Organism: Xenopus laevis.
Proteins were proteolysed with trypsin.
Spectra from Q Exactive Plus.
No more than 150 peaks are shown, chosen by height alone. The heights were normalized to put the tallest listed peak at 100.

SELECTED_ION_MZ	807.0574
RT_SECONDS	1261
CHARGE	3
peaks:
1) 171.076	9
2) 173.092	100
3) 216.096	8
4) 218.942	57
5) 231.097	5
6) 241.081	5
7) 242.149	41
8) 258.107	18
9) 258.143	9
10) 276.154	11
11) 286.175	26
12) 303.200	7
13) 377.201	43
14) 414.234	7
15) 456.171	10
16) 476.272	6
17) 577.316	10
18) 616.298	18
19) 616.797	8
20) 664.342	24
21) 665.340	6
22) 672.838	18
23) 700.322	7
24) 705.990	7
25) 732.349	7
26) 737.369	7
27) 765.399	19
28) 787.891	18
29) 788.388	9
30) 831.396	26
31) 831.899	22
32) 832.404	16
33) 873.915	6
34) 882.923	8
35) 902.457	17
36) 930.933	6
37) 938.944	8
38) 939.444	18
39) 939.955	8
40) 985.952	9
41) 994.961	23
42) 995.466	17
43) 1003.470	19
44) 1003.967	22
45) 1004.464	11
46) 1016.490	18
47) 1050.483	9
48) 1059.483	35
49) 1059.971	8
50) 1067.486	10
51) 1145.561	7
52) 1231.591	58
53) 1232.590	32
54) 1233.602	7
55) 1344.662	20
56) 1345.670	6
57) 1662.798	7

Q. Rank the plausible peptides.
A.
- TALQENTSTEISQNHTSTVTEK	firm, 99%

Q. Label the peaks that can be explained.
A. 276.154 y2, 377.201 y3, 476.272 y4, 577.316 y5, 664.342 y6, 765.399 y7, 902.457 y8, 1016.490 y9, 1231.591 y11, 616.298 y11²⁺, 1344.662 y12, 672.838 y12²⁺, 737.369 y13²⁺, 787.891 y14²⁺, 831.396 y15²⁺, 938.944 y17²⁺, 1003.470 y18²⁺, 1067.486 y19²⁺, 173.092 b2, 286.175 b3, 414.234 b4, 258.143 y2-H2O, 994.961 y18-NH3²⁺, 216.096 internal NT, 231.097 internal TE, 242.149 internal LQ, 258.107 internal QE, 616.797 y11²⁺+i, 665.340 y6+i, 788.388 y14²⁺+i, 831.899 y15²⁺+i, 832.404 y15²⁺+2i, 995.466 y18-NH3²⁺+i, 1003.967 y18²⁺+i, 1004.464 y18²⁺+2i, 1232.590 y11+i, 1233.602 y11+2i, 1345.670 y12+i

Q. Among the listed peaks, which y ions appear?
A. y2, y3, y4, y5, y6, y7, y8, y9, y11, y12, y13, y14, y15, y17, y18 and y19.